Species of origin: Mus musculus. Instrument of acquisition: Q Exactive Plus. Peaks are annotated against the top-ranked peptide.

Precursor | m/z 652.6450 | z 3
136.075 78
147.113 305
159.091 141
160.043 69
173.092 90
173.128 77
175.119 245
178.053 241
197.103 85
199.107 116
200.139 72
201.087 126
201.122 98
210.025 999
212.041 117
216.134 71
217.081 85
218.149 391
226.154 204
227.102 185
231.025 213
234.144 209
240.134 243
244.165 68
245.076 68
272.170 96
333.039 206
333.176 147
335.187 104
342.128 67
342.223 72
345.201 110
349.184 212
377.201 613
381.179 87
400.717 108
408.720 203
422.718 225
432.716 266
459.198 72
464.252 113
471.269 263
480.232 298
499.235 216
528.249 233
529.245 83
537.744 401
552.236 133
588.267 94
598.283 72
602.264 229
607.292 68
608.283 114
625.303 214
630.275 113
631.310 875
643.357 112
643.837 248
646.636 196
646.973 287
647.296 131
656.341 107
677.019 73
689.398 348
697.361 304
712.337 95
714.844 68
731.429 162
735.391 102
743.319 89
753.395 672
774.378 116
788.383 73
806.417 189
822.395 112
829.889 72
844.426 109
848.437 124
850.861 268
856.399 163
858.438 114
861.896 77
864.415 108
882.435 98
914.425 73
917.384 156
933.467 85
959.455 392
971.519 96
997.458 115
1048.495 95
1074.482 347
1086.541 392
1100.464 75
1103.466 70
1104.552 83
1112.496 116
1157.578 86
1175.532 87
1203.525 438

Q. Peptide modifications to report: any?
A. Yes. Mods: oxidation on M14.

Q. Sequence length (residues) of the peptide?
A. Length: 16 residues.

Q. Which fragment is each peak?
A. 147.11: y1+; 234.14: y2+; 381.18: y3+; 528.25: y4+; 656.34: y5+; 753.40: y6+; 377.20: y6++; 882.44: y7+; 997.46: y8+; 499.24: y8++; 1112.50: y9+; 342.22: b3+; 471.27: b4+; 697.36: b6+; 349.18: b6++; 844.43: b7+; 422.72: b7++; 959.46: b8+; 480.23: b8++; 1074.48: b9+; 537.74: b9++; 1203.53: b10+; 602.26: b10++; 714.84: b12++; 861.90: b14++; 216.13: y2-H2O+; 464.25: y4-CH4SO+; 689.40: y6-CH4SO+; 735.39: y6-H2O+; 345.20: y6-CH4SO++; 432.72: y7-H2O++; 933.47: y8-CH4SO+; 1048.50: y9-CH4SO+; 197.10: b2-NH3+; 1175.53: a10+; 631.31: prec-CH4SO+++; 646.64: prec-H2O+++; 646.97: prec-NH3+++; 199.11: int(EP-CO); 217.08: int(DE-CO); 226.15: int(PK); 227.10: int(EP); 245.08: int(DE); 342.13: int(DEP); 607.29: int(PKFM(+15.99)S); 529.25: y4+ 13C

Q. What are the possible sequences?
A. GRKEPEFDDEPKFM(+15.99)SK 0.99

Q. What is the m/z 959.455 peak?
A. Assignment for m/z 959.455: b8+, i.e. the first 8 residues (GRKEPEFD), charge 1+.

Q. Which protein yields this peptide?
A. Thyroid hormone receptor-associated protein 3 (Thrap3, Q569Z6), residues 437 to 452.

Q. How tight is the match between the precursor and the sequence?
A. Error in ppm: +1.9 (calculated m/z 652.6438).